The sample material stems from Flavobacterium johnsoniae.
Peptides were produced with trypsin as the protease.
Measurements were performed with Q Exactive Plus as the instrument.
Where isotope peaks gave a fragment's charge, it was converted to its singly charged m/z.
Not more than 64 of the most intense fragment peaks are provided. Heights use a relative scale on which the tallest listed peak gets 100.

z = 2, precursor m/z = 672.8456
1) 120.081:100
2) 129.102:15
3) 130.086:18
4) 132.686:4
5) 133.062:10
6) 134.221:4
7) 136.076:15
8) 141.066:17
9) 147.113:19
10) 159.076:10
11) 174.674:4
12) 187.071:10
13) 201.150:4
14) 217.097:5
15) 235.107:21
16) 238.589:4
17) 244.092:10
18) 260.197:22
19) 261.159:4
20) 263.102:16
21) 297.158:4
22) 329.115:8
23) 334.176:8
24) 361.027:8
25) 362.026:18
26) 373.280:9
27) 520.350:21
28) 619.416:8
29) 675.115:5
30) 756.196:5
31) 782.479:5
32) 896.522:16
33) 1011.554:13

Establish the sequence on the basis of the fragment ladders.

Neutral precursor mass: 1343.677 Da, from m/z 672.8456 at charge 2+.

Stepping through the y ions from the C-terminus, beginning from water plus a proton (19.018):
y1 147.113: +128.095 = K
y2 260.197: +113.084 = L/I
y3 373.280: +113.083 = L/I
y4 520.350: +147.070 = F
y5 619.416: +99.066 = V
y6 782.479: +163.063 = Y
y7 896.522: +114.043 = N
y8 1011.554: +115.032 = D
How far from the last y ion to MH+? 333.13 = possibly F + W, or M(+15.99) + W (order not shown)

So far the sequence reads <gap 333.13>DNYVFLLK, with masses in place of the unread parts. Leu and Ile weigh the same, so both are written L.

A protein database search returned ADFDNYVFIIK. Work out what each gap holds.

333.13: ADF, 333.132 by calculation
Peptide mass: 1343.676 Da (calculated).

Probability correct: 99%
Interpreted peaks: 120.08 is imm F, 260.20 is y2+, 235.11 is internal DF-CO, 520.35 is y4+, 147.11 is y1+, 130.09 is y1-NH3+, 263.10 is internal DF, 896.52 is y7+, 129.10 is y1-H2O+, 136.08 is imm Y, 1011.55 is y8+, 187.07 is b2+, 159.08 is a2+, 373.28 is y3+, 619.42 is y5+, 782.48 is y6+, 261.16 is internal FI